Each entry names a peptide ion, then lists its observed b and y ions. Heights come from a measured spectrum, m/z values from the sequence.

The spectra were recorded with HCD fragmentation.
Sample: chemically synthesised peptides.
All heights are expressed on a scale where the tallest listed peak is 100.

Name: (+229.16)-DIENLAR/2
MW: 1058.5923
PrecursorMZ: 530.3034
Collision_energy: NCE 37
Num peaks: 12
175.119 100 y1
246.156 7 y2
345.197 32 b1
359.240 4 y3
458.281 17 b2
473.283 17 y4
587.324 20 b3
602.326 4 y5
701.367 39 b4
715.410 20 y6
814.451 14 b5
885.488 8 b6

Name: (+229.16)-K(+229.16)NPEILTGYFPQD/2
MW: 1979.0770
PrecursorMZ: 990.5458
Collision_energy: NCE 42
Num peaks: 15
134.045 10 y1
262.103 53 y2
359.156 100 y3
506.225 7 y4
577.371 80 b6^2
587.428 83 b1
627.895 40 b7^2
656.405 43 b8^2
701.471 93 b2
798.524 7 b3
927.566 100 b4
1040.651 40 b5
1153.734 17 b6
1254.782 10 b7
1311.804 17 b8

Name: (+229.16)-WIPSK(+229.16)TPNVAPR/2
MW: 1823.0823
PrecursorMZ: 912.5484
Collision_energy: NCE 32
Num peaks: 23
175.119 2 y1
272.172 3 y2
343.209 3 y3
416.250 34 b1
529.334 47 b2
586.366 2 b6^2
626.386 2 b3
648.385 25 y10^2
653.373 7 y6
691.913 1 b8^2
704.927 10 y11^2
741.448 6 b9^2
754.421 5 y7
776.966 12 b10^2
1070.676 3 b5
1111.678 2 y8
1171.724 4 b6
1198.711 4 y9
1295.763 100 y10
1408.847 24 y11
1481.888 2 b9
1552.925 2 b10
1649.978 2 b11

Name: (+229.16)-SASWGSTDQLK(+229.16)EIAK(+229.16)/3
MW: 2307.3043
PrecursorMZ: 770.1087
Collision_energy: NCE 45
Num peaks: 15
317.202 100 b1
376.276 83 y1
388.239 76 b2
447.313 45 y2
475.271 86 b3
560.397 26 y3
661.351 22 b4
689.440 25 y4
718.372 31 b5
805.404 16 b6
810.443 3 b11^2
906.452 6 b7
1021.479 48 b8
1046.697 4 y5
1149.537 21 b9

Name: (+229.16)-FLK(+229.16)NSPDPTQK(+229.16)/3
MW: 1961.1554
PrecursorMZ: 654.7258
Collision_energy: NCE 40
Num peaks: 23
351.721 3 y4^2
376.276 23 y1
377.239 19 b1
424.294 8 b3^2
481.315 16 b4^2
490.323 12 b2
504.334 19 y2
524.831 17 b5^2
573.358 2 b6^2
605.382 14 y3
630.871 73 b7^2
702.435 100 y4
729.922 2 b9^2
736.927 2 y9^2
793.469 3 y10^2
817.462 4 y5
847.581 4 b3
914.514 12 y6
961.624 6 b4
1001.547 4 y7
1048.656 3 b5
1115.589 4 y8
1260.735 9 b7

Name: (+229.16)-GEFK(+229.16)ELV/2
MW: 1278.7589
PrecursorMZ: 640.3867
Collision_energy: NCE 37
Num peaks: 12
231.170 4 y2
287.192 9 b1
416.234 23 b2
460.784 15 b4^2
497.295 12 y6^2
525.305 100 b5^2
563.303 10 b3
581.847 38 b6^2
717.471 7 y4
864.539 9 y5
993.582 3 y6
1049.603 2 b5